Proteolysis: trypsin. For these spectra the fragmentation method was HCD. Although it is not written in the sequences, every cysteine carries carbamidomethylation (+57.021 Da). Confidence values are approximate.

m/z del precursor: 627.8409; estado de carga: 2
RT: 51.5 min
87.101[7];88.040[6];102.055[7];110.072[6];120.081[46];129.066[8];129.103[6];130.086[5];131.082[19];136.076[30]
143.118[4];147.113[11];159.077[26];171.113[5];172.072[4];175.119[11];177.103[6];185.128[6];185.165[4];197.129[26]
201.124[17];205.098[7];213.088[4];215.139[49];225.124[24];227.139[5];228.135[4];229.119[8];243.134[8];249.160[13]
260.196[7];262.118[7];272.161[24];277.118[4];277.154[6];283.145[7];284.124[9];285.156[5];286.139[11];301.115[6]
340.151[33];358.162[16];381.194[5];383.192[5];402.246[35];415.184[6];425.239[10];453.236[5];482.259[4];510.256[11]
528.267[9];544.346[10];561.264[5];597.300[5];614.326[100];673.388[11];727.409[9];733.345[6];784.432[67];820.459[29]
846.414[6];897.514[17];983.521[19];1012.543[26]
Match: EIDIGIPDAVGR
Conf.: 99%
Chemical formula: C54H91N15O19
Theoretical neutral mass: 1253.6616 Da
Mass error: +4.5 ppm
Precursor neutral mass: 1253.667 Da
Fragment assignments:
87.101[7] [unknown];88.040[6] [immonium D];102.055[7] [a1];110.072[6] [unknown];120.081[46] [unknown];129.066[8] [unknown];129.103[6] [unknown];130.086[5] [unknown];131.082[19] [unknown];136.076[30] [unknown]
143.118[4] [int. IG-28];147.113[11] [unknown];159.077[26] [unknown];171.113[5] [int. IG];172.072[4] [unknown];175.119[11] [y1];177.103[6] [unknown];185.128[6] [unknown];185.165[4] [unknown];197.129[26] [unknown]
201.124[17] [int. ID-28];205.098[7] [unknown];213.088[4] [int. PD];215.139[49] [a2];225.124[24] [b2-18];227.139[5] [unknown];228.135[4] [int. AVG];229.119[8] [int. ID];243.134[8] [b2];249.160[13] [unknown]
260.196[7] [unknown];262.118[7] [unknown];272.161[24] [unknown];277.118[4] [unknown];277.154[6] [unknown];283.145[7] [unknown];284.124[9] [int. PDA];285.156[5] [unknown];286.139[11] [int. DIG];301.115[6] [unknown]
340.151[33] [b3-18];358.162[16] [b3];381.194[5] [unknown];383.192[5] [int. GIPD];402.246[35] [y4];415.184[6] [unknown];425.239[10] [unknown];453.236[5] [b4-18];482.259[4] [unknown];510.256[11] [b5-18]
528.267[9] [b5];544.346[10] [unknown];561.264[5] [unknown];597.300[5] [y6-17];614.326[100] [y6];673.388[11] [unknown];727.409[9] [y7];733.345[6] [unknown];784.432[67] [y8];820.459[29] [unknown]
846.414[6] [unknown];897.514[17] [y9];983.521[19] [unknown];1012.543[26] [y10]